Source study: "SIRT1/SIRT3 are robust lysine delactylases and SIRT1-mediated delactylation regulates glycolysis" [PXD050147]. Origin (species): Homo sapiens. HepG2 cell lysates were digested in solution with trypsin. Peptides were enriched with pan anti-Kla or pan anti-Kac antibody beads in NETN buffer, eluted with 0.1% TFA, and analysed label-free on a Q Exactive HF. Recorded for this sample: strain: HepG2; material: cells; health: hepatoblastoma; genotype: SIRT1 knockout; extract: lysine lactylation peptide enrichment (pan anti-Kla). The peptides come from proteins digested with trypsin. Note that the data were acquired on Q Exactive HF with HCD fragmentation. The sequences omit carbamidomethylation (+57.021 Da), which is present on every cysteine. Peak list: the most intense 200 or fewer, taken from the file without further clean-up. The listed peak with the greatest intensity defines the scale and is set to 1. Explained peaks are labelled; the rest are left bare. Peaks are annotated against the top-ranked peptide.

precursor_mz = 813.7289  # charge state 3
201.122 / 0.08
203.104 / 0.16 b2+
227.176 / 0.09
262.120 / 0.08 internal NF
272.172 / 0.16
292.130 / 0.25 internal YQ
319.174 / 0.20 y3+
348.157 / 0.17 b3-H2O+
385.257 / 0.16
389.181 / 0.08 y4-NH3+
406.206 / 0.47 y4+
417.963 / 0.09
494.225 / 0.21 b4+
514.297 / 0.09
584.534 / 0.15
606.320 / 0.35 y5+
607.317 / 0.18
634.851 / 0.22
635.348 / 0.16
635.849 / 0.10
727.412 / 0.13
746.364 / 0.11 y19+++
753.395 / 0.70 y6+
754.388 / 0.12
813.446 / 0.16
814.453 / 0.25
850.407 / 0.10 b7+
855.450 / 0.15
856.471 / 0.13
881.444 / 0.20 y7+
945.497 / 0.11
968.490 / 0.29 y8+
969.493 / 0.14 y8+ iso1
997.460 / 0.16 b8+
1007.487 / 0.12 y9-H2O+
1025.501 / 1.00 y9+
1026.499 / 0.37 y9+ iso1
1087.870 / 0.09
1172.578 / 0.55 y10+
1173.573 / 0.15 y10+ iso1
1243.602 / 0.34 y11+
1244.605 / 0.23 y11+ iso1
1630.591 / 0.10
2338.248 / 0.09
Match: TTYQIENFAQAFGSQFK(lac)SGSR (75%)